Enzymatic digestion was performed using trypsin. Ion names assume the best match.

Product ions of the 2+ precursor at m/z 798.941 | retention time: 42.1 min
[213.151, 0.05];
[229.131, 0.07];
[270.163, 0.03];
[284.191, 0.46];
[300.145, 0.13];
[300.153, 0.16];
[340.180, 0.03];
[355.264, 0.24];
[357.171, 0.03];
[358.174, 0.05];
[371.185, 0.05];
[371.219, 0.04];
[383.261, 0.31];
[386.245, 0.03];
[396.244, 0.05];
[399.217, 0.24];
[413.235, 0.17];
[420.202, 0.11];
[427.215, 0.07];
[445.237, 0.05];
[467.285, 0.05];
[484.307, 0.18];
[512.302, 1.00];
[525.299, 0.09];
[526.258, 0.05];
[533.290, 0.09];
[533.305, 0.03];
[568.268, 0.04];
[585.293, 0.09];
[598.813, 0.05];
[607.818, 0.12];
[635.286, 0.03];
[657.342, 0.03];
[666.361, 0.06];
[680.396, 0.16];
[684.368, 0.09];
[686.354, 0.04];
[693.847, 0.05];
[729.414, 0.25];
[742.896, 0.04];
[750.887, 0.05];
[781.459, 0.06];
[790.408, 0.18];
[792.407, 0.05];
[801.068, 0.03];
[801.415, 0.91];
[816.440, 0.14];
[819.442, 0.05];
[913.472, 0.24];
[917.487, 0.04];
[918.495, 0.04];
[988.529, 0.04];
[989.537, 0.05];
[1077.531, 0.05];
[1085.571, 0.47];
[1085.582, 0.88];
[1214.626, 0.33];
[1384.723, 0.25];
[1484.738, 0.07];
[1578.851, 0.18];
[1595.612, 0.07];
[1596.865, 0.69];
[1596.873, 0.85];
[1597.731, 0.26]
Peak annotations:
y4 420.202
y5 +L 533.290
y7 +PV 729.414
y8 +S 816.440
y9 +T 917.487
y10 +A 988.529
y11 +P 1085.582
y12 +E 1214.626
y12++ 607.818
y13++ +V 657.342
y14 +A 1384.723
b3 +IVA 284.191
b4 +V 383.261
b5 +E 512.302
b7 +PA 680.396
b8 +T 781.459
y12-H2O++ 598.813
y14-NH3++ 684.368
a5 484.307
parent 1596.873
int(AVE) 300.153
y9 13C 918.495
Putative IDs:
- IVAVEPATSPVLSEGK	99%
Formula: C71H121N17O24; Monoisotopic mass: 1595.8770 Da; Backbone bonds with an ion: 10 of 15